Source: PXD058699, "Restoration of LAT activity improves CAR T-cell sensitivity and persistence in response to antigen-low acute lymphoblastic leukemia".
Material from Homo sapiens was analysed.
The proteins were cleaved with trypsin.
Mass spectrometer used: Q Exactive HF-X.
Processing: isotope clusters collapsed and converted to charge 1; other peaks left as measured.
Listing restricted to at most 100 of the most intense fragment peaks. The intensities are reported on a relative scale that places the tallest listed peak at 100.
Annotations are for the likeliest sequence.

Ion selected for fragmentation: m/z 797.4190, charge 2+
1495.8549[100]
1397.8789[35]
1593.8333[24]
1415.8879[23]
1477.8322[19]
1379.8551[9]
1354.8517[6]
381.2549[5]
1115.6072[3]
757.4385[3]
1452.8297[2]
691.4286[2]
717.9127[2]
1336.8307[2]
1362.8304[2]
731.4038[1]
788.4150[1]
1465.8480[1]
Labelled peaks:
381.2549  y3
788.4150  precursor-H2O++
1115.6072  b9-H3PO4
1593.8333  precursor
Call: S(+79.97)R(+6.02)S(+79.97)PR(+6.02)K(+4.03)PIDSLR(+6.02)
ID confidence: tentative